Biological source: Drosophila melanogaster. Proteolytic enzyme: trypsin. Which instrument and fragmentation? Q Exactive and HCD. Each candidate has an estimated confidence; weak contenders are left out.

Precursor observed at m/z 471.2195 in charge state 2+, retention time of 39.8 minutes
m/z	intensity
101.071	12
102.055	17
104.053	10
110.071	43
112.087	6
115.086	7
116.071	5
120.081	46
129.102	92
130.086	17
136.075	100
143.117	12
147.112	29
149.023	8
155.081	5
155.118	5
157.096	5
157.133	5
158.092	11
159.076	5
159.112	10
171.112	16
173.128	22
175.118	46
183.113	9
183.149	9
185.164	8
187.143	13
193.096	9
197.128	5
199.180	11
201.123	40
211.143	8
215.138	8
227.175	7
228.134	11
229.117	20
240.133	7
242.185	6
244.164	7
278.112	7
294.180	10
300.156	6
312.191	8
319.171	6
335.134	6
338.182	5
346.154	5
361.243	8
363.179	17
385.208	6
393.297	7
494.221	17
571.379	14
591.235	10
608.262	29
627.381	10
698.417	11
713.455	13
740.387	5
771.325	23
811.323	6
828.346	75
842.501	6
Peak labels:
175.118 y1+ +R
363.179 y3+ +GM
494.221 y4+ +M
608.262 y5+ +N
771.325 y6+ +Y
828.346 y7+ +G
171.112 b2+ +IG
158.092 y1-NH3+
346.154 y3-NH3+
591.235 y5-NH3+
811.323 y7-NH3+
143.117 a2+
335.134 int(GYN)
104.053 imm M
112.087 imm R-NH3
136.075 imm Y
Potential peptides: {"IGYNMGMR": "99%"}
PTMs: none
Chemical formula: C39H64N12O11S2
Theoretical neutral mass: 940.4259 Da
Precursor mass error: -1.5 ppm
Share of listed intensity explained: 38%
Bonds covered: 6 of 7
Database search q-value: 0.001
Species: Drosophila melanogaster
Measured neutral mass: 940.424 Da
Order not fixed by the main ion series: G6-M7